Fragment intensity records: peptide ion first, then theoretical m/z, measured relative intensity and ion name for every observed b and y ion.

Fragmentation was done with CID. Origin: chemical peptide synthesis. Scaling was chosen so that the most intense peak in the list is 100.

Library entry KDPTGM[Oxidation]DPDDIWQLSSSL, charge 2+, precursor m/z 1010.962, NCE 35
306.166(1) <y3>
393.198(5) <y4>
442.230(6) <b4>
487.200(2) <b9^2>
499.251(2) <b5>
506.282(14) <y5>
601.256(2) <b11^2>
634.341(19) <y6>
646.286(10) <b6>
694.295(8) <b12^2>
758.325(15) <b13^2>
761.313(47) <b7>
814.867(69) <b14^2>
820.420(35) <y7>
858.366(69) <b8>
901.899(22) <b16^2>
933.504(10) <y8>
945.415(100) <b17^2>
973.393(14) <b9>
1048.531(3) <y9>
1088.420(17) <b10>
1163.558(3) <y10>
1201.504(58) <b11>
1260.611(36) <y11>
1375.638(7) <y12>
1387.583(48) <b12>
1515.642(35) <b13>
1522.673(1) <y13>
1579.694(8) <y14>
1628.726(25) <b14>
1715.758(4) <b15>
1777.795(9) <y16>

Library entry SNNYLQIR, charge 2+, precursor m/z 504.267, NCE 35
175.119(15) <y1>
202.082(30) <b2>
288.203(37) <y2>
316.125(10) <b3>
403.730(9) <y6^2>
416.262(54) <y3>
460.751(11) <y7^2>
479.188(56) <b4>
529.346(100) <y4>
592.273(15) <b5>
692.409(45) <y5>
720.331(10) <b6>
806.452(49) <y6>
833.415(10) <b7>

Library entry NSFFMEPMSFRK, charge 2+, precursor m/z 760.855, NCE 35
303.214(9) <y2>
349.151(48) <b3>
383.207(17) <y6^2>
450.282(9) <y3>
496.219(13) <b4>
513.249(4) <y8^2>
537.314(22) <y4>
586.783(30) <y9^2>
627.260(13) <b5>
660.317(74) <y10^2>
668.355(9) <y5>
687.802(4) <b11^2>
703.833(30) <y11^2>
765.408(61) <y6>
894.450(96) <y7>
1025.491(100) <y8>
1172.559(65) <y9>
1319.628(9) <y10>
1374.597(4) <b11>

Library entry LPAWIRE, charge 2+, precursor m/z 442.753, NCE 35
211.144(6) <b2>
282.181(3) <b3>
304.162(2) <y2>
337.685(2) <y5^2>
369.227(5) <b6^2>
386.211(100) <y6^2>
417.246(9) <y3>
468.261(2) <b4>
603.325(12) <y4>
674.362(24) <y5>
771.415(9) <y6>

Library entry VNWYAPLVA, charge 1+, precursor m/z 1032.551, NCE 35
399.260(14) <y4>
470.297(2) <y5>
633.361(2) <y6>
634.298(13) <b5>
731.351(2) <b6>
819.440(2) <y7>
844.435(12) <b7>
943.504(100) <b8>

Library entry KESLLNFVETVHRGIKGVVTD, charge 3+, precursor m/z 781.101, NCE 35
235.092(7) <y2>
258.145(11) <b2>
334.161(7) <y3>
458.261(11) <b4>
466.266(4) <b8^2>
472.780(7) <y9^2>
490.251(7) <y5>
530.787(4) <b9^2>
541.309(14) <y10^2>
571.345(14) <b5>
581.311(7) <b10^2>
590.844(14) <y11^2>
618.346(39) <y6>
630.845(18) <b11^2>
641.367(46) <y12^2>
685.388(14) <b6>
699.375(18) <b12^2>
705.889(29) <y13^2>
731.430(100) <y7>
755.423(46) <y14^2>
788.451(14) <y8>
805.936(7) <b14^2>
828.957(46) <y15^2>
832.456(18) <b7>
862.478(86) <b15^2>
885.979(29) <y16^2>
926.526(96) <b16^2>
931.525(18) <b8>
942.521(93) <y17^2>
944.552(18) <y9>
955.036(11) <b17^2>
999.063(14) <y18^2>
1004.571(79) <b18^2>
1054.105(11) <b19^2>
1060.567(18) <b9>
1081.611(18) <y10>
1104.629(7) <b20^2>
1107.100(18) <y20^2>
1161.615(7) <b10>
1260.683(7) <b11>
1281.727(7) <y12>

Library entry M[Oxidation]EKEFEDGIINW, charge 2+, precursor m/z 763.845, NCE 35
277.085(5) <b2>
319.140(44) <y2>
405.180(6) <b3>
432.224(26) <y3>
463.184(2) <b7^2>
491.695(2) <b8^2>
534.223(18) <b4>
545.308(4) <y4>
548.237(26) <b9^2>
602.330(10) <y5>
604.779(20) <b10^2>
625.806(9) <y10^2>
661.800(62) <b11^2>
681.291(10) <b5>
690.328(10) <y11^2>
717.357(11) <y6>
810.334(22) <b6>
846.399(9) <y7>
925.361(12) <b7>
982.382(6) <b8>
993.468(4) <y8>
1095.466(65) <b9>
1122.510(6) <y9>
1208.550(100) <b10>
1250.605(4) <y10>
1322.593(18) <b11>

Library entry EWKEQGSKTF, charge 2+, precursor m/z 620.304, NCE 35
267.134(40) <y2>
462.743(30) <y8^2>
482.261(10) <y4>
537.764(60) <b9^2>
539.282(30) <y5>
555.783(100) <y9^2>
573.267(20) <b4>
667.341(10) <y6>
796.384(30) <y7>
924.479(20) <y8>
973.474(20) <b8>

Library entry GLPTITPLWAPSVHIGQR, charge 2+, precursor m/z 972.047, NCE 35
360.199(4) <y3>
369.213(2) <b4>
473.283(3) <y4>
482.297(3) <b5>
575.809(2) <y10^2>
583.345(11) <b6>
610.342(8) <y5>
680.398(13) <b7>
709.410(3) <y6>
731.402(14) <y13^2>
787.944(3) <y14^2>
792.451(2) <b15^2>
793.482(4) <b8>
796.442(2) <y7>
884.991(2) <b17^2>
886.994(69) <y16^2>
893.495(55) <y8>
943.536(8) <y17^2>
964.532(29) <y9>
979.561(1) <b9>
1050.598(15) <b10>
1150.612(18) <y10>
1263.696(4) <y11>
1333.751(5) <b13>
1360.748(100) <y12>
1461.796(37) <y13>
1470.810(3) <b14>
1574.880(2) <y14>
1583.894(5) <b15>
1768.974(4) <b17>

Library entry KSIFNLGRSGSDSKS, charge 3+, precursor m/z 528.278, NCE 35
216.134(9) <b2>
234.145(2) <y2>
321.177(22) <y3>
436.204(1) <y4>
440.710(2) <y9^2>
458.772(3) <b8^2>
476.287(8) <b4>
497.252(3) <y10^2>
502.288(2) <b9^2>
554.273(3) <y11^2>
574.315(2) <b11^2>
590.330(1) <b5>
627.807(11) <y12^2>
631.828(100) <b12^2>
667.289(10) <y7>
675.344(44) <b13^2>
684.349(19) <y13^2>
727.865(77) <y14^2>
739.392(23) <b14^2>

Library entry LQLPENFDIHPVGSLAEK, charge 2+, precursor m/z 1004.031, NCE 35
347.193(2) <y3>
355.234(2) <b3>
460.277(2) <y4>
547.309(2) <y5>
604.330(11) <y6>
695.372(1) <b6>
703.398(3) <y7>
713.870(3) <y13^2>
778.391(2) <y14^2>
800.451(48) <y8>
826.918(100) <y15^2>
842.441(3) <b7>
866.457(1) <b16^2>
883.460(58) <y16^2>
930.978(3) <b17^2>
937.510(24) <y9>
957.468(9) <b8>
1050.594(27) <y10>
1070.552(5) <b9>
1165.621(12) <y11>
1207.611(27) <b10>
1312.690(7) <y12>
1403.732(6) <b12>
1426.733(5) <y13>
1460.753(7) <b13>
1555.775(2) <y14>
1652.828(21) <y15>
1660.869(1) <b15>
1731.906(1) <b16>
1765.912(3) <y16>

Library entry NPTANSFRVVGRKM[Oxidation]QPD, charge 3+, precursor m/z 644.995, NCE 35
212.103(8) <b2>
231.098(8) <y2>
359.156(5) <y3>
424.208(2) <y7^2>
444.720(5) <b8^2>
494.254(5) <b9^2>
498.231(2) <b5>
543.788(2) <b10^2>
572.299(12) <b11^2>
585.263(8) <b6>
601.327(40) <y10^2>
634.286(62) <y5>
674.861(5) <y11^2>
714.397(10) <b13^2>
718.377(15) <y12^2>
775.399(52) <y13^2>
787.915(15) <b14^2>
810.917(100) <y14^2>
847.409(12) <y7>
851.944(50) <b15^2>
861.441(75) <y15^2>
888.432(2) <b8>
909.968(17) <y16^2>
946.477(2) <y8>
1045.546(5) <y9>
1143.591(2) <b11>

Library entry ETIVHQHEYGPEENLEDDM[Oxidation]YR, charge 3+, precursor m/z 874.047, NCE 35
338.182(3) <y2>
344.182(3) <b3>
354.687(2) <b6^2>
358.139(2) <y5^2>
443.250(2) <b4>
479.203(11) <y7^2>
485.218(11) <y3>
487.738(9) <b8^2>
536.224(8) <y8^2>
569.270(18) <b9^2>
580.309(8) <b5>
597.781(9) <b10^2>
600.245(20) <y4>
600.745(14) <y9^2>
646.307(9) <b11^2>
708.367(11) <b6>
710.828(20) <b12^2>
713.793(52) <y11^2>
715.272(52) <y5>
742.304(38) <y12^2>
775.350(45) <b13^2>
823.836(72) <y13^2>
832.371(55) <b14^2>
844.314(100) <y6>
845.426(58) <b7>
888.913(17) <b15^2>
953.434(26) <b16^2>
956.886(12) <y15^2>
957.398(49) <y7>
974.469(15) <b8>
1010.948(11) <b17^2>
1020.916(9) <y16^2>
1068.461(12) <b18^2>
1071.441(35) <y8>
1089.445(31) <y17^2>
1137.532(17) <b9>
1138.979(20) <y18^2>
1141.979(5) <b19^2>
1194.554(18) <b10>
1195.521(20) <y19^2>
1200.484(18) <y9>
1223.511(8) <b20^2>
1246.045(5) <y20^2>
1329.526(2) <y10>
1420.649(3) <b12>
1426.579(5) <y11>
1483.601(9) <y12>
1646.664(2) <y13>

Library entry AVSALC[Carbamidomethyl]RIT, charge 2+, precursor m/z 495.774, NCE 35
171.113(11) <b2>
233.150(8) <y2>
258.145(5) <b3>
329.182(5) <b4>
331.686(5) <y5^2>
379.703(24) <b7^2>
389.251(10) <y3>
410.721(39) <y7^2>
436.245(100) <b8^2>
442.266(20) <b5>
460.255(3) <y8^2>
549.281(41) <y4>
602.297(6) <b6>
662.365(23) <y5>
733.403(9) <y6>
758.398(15) <b7>
820.435(46) <y7>
871.482(24) <b8>